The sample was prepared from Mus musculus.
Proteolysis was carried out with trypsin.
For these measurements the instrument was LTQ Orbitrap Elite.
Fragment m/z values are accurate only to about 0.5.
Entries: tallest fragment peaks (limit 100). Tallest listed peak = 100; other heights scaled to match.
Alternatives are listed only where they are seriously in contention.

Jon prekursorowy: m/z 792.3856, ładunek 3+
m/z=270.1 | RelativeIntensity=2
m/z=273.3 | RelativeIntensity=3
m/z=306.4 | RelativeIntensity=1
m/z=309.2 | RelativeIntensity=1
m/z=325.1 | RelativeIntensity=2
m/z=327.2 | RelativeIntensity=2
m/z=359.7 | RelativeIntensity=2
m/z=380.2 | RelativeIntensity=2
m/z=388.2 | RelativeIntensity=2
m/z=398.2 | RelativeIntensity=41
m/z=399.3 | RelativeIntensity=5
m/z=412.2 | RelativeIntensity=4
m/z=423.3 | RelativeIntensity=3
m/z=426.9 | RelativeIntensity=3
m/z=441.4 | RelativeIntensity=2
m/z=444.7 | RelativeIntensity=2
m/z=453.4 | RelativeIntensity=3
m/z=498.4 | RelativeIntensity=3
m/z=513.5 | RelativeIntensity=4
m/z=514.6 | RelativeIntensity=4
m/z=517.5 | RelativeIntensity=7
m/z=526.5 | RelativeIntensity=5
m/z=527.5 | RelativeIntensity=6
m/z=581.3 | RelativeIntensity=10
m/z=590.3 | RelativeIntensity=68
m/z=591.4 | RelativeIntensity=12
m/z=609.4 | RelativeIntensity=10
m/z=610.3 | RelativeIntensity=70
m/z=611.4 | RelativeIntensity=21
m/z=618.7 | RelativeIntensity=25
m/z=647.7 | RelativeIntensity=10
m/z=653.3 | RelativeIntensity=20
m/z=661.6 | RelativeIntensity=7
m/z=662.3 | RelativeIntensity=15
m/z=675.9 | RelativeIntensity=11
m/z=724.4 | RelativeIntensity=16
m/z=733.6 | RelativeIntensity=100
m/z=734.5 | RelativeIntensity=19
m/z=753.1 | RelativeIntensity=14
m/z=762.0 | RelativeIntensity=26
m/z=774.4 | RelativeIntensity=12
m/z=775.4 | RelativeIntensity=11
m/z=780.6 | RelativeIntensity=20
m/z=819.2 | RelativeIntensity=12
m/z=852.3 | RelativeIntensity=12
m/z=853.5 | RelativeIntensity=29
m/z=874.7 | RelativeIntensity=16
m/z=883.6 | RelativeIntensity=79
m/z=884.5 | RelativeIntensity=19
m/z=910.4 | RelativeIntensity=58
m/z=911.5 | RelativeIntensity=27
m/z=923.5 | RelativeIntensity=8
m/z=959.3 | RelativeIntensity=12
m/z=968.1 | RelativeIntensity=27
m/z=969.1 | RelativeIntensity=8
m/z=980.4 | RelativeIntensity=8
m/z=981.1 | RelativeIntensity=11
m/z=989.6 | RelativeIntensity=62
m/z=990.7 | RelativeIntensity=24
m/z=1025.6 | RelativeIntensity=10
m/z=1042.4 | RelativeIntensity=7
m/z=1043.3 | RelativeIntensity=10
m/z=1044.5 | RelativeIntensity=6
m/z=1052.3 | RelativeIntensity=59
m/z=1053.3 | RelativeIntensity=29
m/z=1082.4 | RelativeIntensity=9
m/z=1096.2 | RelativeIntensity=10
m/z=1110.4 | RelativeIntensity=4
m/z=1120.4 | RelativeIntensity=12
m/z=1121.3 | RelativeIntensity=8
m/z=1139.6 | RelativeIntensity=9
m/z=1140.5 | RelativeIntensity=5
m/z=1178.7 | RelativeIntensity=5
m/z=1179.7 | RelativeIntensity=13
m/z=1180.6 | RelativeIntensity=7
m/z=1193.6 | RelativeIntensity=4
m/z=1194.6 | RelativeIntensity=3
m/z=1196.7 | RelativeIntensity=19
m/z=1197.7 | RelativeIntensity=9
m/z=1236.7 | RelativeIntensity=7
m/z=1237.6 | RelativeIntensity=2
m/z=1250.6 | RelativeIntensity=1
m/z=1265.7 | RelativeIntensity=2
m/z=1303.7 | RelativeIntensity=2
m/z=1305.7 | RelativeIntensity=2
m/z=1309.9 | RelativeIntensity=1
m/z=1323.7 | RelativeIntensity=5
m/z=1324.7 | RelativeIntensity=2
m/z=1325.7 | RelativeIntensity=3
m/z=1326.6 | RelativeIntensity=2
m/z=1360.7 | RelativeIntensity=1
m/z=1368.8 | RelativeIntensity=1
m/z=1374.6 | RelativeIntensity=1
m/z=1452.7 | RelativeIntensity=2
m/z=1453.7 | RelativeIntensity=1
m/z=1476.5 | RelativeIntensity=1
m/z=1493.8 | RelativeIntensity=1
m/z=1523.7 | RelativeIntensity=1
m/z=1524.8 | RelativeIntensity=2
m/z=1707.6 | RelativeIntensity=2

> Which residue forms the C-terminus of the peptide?
Arginine (R)

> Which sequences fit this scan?
K(+8.01)K(+8.01)PAPDAQAESGPGDGGGEPDGGVR(+10.01)
Confidence: 99%

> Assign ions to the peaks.
733.6 b15^2 | 883.6 b19^2 | 610.3 y6 | 590.3 y13^2 | 989.6 b21^2 | 1052.3 y23^2 | 910.4 y10 | 398.2 y4 | 853.5 y9 | 968.1 y21^2 | 911.5 y10 iso1 | 762.0 b16^2 | 618.7 y14^2 | 611.4 y6 iso1 | 653.3 b6 | 1196.7 b12 | 724.4 b7 or b15-H2O^2 | 662.3 y15^2 | 819.2 b18^2 | 1120.4 y24^2 | 852.3 b8 | 675.9 b14^2 | 647.7 b13^2 | 581.3 y13-H2O^2 | 1025.6 y11 | 1096.2 b24^2 | 1082.4 y12 | 1139.6 b11 | 1197.7 b12 iso1 | 923.5 b9 | 399.3 y4 iso1 | 1140.5 b11 iso1 | 273.3 b2 | 423.3 b4-H2O | 426.9 b8^2 | 380.2 y4-H2O | 441.4 b4 | 1524.8 y17 iso1 | 1523.7 y17